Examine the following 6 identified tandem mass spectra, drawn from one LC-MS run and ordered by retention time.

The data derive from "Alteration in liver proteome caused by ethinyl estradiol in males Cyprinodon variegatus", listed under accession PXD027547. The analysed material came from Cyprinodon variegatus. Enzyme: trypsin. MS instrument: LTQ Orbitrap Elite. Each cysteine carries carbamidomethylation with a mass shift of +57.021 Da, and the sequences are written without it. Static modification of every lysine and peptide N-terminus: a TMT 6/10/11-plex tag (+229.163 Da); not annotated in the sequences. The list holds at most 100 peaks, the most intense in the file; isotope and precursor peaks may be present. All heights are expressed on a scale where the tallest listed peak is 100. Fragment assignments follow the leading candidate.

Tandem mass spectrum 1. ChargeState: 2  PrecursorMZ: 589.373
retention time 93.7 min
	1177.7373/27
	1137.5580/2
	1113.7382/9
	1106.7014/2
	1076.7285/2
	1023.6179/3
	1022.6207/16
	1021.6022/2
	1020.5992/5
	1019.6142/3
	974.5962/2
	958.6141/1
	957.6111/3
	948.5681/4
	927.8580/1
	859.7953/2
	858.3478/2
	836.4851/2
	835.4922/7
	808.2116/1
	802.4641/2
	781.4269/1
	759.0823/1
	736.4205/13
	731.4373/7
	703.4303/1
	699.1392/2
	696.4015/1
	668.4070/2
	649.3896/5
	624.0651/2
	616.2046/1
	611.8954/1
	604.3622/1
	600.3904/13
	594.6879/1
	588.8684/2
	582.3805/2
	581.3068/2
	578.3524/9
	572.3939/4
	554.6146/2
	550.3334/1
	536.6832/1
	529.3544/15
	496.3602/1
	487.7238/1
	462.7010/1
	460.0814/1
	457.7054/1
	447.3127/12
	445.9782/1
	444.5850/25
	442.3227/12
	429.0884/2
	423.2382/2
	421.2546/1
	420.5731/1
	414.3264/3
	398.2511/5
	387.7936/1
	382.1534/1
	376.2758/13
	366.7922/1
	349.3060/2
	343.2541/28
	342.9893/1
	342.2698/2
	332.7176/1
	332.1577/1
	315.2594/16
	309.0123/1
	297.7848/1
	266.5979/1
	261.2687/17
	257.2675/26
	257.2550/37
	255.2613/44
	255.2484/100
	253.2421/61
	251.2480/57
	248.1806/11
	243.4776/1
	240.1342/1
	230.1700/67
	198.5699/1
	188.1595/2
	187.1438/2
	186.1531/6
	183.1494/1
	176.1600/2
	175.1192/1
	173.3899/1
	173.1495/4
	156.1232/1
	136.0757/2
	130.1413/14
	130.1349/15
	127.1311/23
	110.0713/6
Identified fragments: reporter ion = 127.1311, reporter ion = 130.1349, reporter ion = 130.1413, cleaved tag = 230.1700, a1 = 315.2594, b1 = 343.2541, y1 = 376.2758, a2 = 414.3264, b2 = 442.3227, y2 = 447.3127, b3 = 529.3544, a4 = 572.3939, y3 = 578.3524, b4-18 = 582.3805, b4 = 600.3904, y4 = 649.3896, b5 = 731.4373, y5 = 736.4205, b6 = 802.4641, y6 = 835.4922, parent = 1177.7373
Suggested sequence: LVSAMAK
Estimated probability: 99%
Other possibilities: none
Species: Cyprinodon variegatus

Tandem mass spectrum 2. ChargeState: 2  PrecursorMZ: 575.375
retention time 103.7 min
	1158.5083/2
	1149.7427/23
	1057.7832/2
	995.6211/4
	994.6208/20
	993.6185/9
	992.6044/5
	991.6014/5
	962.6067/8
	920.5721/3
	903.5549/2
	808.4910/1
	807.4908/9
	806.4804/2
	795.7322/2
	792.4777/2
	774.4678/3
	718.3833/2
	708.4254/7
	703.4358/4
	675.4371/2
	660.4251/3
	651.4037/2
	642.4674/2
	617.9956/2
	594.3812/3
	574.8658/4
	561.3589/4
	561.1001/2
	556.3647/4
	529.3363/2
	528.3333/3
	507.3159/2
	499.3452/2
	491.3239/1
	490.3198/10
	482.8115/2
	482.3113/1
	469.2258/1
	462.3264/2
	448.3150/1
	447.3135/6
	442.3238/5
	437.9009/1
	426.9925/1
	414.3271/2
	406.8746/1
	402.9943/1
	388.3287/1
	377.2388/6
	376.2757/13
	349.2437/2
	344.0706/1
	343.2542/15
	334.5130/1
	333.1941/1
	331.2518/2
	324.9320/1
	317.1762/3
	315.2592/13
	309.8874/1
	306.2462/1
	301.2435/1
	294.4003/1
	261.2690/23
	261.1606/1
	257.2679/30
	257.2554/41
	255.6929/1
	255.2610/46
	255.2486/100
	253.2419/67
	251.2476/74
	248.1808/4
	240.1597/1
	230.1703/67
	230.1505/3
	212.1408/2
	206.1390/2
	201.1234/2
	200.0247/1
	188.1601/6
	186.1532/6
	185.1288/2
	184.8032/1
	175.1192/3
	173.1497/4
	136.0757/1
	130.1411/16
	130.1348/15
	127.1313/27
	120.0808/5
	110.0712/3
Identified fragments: Imm-F = 120.0808, reporter ion = 127.1313, reporter ion = 130.1348, reporter ion = 130.1411, cleaved tag = 230.1703, a1 = 315.2592, b1 = 343.2542, y1 = 376.2757, a2 = 414.3271, b2 = 442.3238, y2 = 447.3135, y2 iso1 = 448.3150, b3 = 499.3452, b4 = 556.3647, y3 = 594.3812, y4 = 651.4037, a5 = 675.4371, b5 = 703.4358, y5 = 708.4254, b6 = 774.4678, y6 = 807.4908, y6 iso1 = 808.4910, parent = 1149.7427
Suggested sequence: LVGGFAK
Estimated probability: 90%
Other possibilities: none
Species: Cyprinodon variegatus

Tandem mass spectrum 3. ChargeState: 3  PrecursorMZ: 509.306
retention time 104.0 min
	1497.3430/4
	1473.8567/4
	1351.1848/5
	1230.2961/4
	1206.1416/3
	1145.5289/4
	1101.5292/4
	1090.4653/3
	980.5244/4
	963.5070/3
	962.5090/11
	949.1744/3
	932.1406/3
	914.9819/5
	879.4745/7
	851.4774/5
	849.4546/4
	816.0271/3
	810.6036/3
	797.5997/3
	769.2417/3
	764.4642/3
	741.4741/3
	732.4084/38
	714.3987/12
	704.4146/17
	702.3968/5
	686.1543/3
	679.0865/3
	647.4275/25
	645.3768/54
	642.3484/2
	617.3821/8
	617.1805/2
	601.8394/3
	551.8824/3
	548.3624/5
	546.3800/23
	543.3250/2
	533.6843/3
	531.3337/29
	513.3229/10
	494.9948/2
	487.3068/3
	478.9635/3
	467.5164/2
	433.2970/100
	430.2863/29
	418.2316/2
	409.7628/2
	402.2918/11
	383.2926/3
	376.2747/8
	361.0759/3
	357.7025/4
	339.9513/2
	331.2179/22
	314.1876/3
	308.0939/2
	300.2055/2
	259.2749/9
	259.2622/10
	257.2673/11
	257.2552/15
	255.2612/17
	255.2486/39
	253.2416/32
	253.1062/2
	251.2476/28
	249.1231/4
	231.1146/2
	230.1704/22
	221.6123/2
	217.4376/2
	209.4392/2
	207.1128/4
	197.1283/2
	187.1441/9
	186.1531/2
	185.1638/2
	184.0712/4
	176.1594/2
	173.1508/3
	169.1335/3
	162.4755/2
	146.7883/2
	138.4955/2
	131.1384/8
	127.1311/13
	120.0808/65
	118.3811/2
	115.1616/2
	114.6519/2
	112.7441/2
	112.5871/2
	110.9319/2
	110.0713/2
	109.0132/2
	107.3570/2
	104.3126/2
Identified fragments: Imm-F = 120.0808, reporter ion = 127.1311, reporter ion = 131.1384, cleaved tag = 230.1704, internal FT-18 = 231.1146, internal FT = 249.1231, b1 = 331.2179, y1 = 376.2747, a2 = 402.2918, b2 = 430.2863, y2 = 433.2970, b3-18 = 513.3229, b3 = 531.3337, y3 = 546.3800, a4 = 617.3821, b4 = 645.3768, y4 = 647.4275, a5 = 704.4146, b5-18 = 714.3987, b5 = 732.4084, a6 = 851.4774, b6 = 879.4745, b7-18 = 962.5090, b7-18 iso1 = 963.5070, b7 = 980.5244
Suggested sequence: TVTNSFTIGK
Estimated probability: 99%
Other possibilities: none
Species: Cyprinodon variegatus

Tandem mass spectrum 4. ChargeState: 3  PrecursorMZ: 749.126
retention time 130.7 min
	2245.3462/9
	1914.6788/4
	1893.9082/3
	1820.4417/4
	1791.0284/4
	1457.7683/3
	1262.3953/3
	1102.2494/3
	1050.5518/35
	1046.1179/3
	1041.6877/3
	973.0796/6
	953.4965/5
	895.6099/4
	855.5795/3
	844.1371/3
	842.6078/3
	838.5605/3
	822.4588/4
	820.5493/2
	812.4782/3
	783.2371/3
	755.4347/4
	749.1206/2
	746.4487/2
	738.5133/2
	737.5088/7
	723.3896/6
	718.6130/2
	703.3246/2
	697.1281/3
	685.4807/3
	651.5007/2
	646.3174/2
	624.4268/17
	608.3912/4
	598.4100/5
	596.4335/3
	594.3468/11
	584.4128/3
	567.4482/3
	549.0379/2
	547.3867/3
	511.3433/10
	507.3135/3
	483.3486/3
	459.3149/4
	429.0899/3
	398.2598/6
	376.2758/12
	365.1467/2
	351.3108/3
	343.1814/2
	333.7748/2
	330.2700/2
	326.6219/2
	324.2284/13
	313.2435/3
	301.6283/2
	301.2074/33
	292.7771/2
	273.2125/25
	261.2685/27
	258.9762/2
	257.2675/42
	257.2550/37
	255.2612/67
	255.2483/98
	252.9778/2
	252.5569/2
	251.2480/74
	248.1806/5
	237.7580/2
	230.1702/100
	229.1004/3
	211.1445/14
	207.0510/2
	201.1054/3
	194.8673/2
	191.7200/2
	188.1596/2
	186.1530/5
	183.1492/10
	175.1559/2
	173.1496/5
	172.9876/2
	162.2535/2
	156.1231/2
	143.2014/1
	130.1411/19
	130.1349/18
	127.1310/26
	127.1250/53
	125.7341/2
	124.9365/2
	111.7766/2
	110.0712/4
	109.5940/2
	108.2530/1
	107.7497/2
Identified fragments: reporter ion = 127.1250, reporter ion = 127.1310, reporter ion = 130.1349, reporter ion = 130.1411, cleaved tag = 230.1702, a1 = 273.2125, b1 = 301.2074, internal PIL = 324.2284, y1 = 376.2758, b2 = 398.2598, a3 = 483.3486, y2 = 507.3135, b3 = 511.3433, y3 = 594.3468, a4 = 596.4335, b7(2+) = 598.4100, b4 = 624.4268, internal LITK = 685.4807, y4 = 723.3896, b5 = 737.5088, b5 iso1 = 738.5133, parent(3+) = 749.1206, b6-18 = 820.5493, y5 = 822.4588, b6 = 838.5605, y6 = 953.4965, y13(2+) = 973.0796, y7 = 1050.5518, parent = 2245.3462
Suggested sequence: APILITKPMVESMK
Estimated probability: 99%
Other possibilities: none
Species: Cyprinodon variegatus

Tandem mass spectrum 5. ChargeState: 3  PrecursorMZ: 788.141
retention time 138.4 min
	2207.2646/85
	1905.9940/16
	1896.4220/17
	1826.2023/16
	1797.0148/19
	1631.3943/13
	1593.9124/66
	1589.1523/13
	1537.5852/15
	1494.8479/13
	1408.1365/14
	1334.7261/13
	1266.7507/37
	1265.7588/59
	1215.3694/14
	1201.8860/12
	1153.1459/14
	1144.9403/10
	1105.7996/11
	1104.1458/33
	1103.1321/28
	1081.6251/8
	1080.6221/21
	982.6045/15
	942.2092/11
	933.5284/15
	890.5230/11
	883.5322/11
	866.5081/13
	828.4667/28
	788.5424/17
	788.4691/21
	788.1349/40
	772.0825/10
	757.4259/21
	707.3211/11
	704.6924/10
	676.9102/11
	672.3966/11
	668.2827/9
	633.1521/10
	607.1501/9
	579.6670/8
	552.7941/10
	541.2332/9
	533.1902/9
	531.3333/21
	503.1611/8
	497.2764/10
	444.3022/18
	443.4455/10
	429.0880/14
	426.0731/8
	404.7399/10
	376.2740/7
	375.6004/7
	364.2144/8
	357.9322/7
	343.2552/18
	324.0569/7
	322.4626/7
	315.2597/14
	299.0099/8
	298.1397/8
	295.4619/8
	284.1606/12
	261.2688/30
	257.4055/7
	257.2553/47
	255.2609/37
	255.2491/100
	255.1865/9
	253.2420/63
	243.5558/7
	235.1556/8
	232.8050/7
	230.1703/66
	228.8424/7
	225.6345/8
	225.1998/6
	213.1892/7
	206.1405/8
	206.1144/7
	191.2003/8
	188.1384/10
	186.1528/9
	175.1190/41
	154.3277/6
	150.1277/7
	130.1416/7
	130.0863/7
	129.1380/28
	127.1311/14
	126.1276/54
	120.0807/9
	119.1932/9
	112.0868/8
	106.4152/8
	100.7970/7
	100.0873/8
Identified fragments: Imm-R-17 = 112.0868, reporter ion = 126.1276, reporter ion = 127.1311, reporter ion = 129.1380, reporter ion = 130.1416, y1 = 175.1190, cleaved tag = 230.1703, internal PSV = 284.1606, internal PEA = 298.1397, a1 = 315.2597, b1 = 343.2552, b2 = 444.3022, b3 = 531.3333, b5 = 757.4259, parent(3+) = 788.1349, parent(3+) iso1 = 788.4691, b6 = 828.4667, y8-17 = 866.5081, y8 = 883.5322, y9 = 982.6045, b8-17 = 1080.6221, b8-17 iso1 = 1081.6251, y12 = 1265.7588, b13 = 1593.9124
Suggested sequence: LTSPEALRPSVVNITGPLIR
Estimated probability: 99%
Other possibilities: none
Species: Cyprinodon variegatus

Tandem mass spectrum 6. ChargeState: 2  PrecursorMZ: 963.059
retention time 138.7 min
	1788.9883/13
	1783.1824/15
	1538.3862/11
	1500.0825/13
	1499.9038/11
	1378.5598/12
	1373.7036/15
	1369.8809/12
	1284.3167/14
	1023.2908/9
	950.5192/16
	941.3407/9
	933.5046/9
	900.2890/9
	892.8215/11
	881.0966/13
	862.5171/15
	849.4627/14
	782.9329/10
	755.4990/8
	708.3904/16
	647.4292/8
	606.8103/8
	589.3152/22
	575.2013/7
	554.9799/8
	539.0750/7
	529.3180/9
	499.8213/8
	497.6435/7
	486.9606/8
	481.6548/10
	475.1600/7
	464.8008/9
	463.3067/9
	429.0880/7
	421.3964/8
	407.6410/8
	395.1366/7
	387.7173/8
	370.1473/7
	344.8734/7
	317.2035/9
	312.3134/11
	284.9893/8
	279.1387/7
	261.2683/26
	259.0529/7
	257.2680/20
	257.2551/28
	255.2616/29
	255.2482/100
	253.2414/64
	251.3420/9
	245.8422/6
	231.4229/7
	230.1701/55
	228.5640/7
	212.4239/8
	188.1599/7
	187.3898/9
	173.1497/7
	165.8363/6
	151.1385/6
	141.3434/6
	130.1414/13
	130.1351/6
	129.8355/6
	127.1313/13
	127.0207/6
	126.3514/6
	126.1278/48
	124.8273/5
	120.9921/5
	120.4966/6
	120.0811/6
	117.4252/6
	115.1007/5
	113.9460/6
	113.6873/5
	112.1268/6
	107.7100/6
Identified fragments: Imm-F = 120.0811, reporter ion = 126.1278, reporter ion = 127.1313, reporter ion = 130.1351, reporter ion = 130.1414, cleaved tag = 230.1701, b1 = 317.2035, y2 = 463.3067, b4 = 589.3152, y4 = 647.4292, b6 = 849.4627, y6 = 862.5171, b7-17 = 933.5046, b7 = 950.5192
Suggested sequence: STGNFLTLSQAISK
Estimated probability: 90%
Other possibilities: none
Species: Cyprinodon variegatus